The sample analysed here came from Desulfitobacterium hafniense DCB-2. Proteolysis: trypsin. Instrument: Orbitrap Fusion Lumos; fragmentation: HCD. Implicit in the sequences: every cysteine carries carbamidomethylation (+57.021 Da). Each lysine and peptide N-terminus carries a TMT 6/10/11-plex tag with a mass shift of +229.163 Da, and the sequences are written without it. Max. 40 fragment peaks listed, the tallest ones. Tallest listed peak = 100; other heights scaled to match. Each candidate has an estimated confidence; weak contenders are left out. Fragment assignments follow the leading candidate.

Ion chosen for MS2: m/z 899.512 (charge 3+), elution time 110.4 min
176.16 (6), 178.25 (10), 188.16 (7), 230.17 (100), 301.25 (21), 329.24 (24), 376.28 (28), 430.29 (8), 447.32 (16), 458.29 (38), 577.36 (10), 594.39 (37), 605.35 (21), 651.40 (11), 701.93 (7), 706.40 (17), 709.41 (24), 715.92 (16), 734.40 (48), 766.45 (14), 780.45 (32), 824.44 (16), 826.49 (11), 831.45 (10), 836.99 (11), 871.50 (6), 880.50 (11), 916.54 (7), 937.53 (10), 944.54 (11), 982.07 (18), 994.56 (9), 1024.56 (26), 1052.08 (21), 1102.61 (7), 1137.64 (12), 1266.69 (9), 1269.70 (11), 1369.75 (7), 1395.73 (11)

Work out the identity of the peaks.
ion	m/z
y1 +K	376.28
y2 +A	447.32
y3 +F	594.39
y4 +D	709.41
y5 +D	824.44
y6 +I	937.53
y7 +S	1024.56
y8 +I	1137.64
y9 +E	1266.69
y10 +E	1395.73
y13^2 +PIK	982.07
b1 +V	329.24
b2 +E	458.29
b3 +F	605.35
b4 +E	734.40
b5 +P	831.45
b6 +I	944.54
b7^2 +K	651.40
b8^2 +E	715.92
b9^2 +E	780.45
b10^2 +I	836.99
b11^2 +S	880.50
b13^2 +ID	994.56
b14^2 +D	1052.08
b11-H2O^2	871.50
a1	301.25
a2	430.29
a3	577.36
a4	706.40
a6	916.54
PIKEE internal	826.49
intact tag	230.17

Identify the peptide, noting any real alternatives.
VEFEPIKEEISIDDFAK
Match confidence: 0.99
Lower-ranked matches: none in contention

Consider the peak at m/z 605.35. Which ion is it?
What appears at m/z 605.35 is b3, namely the first 3 residues (VEF), charge 1+.

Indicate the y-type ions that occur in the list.
y1, y2, y3, y4, y5, y6, y7, y8, y9, y10 and y13.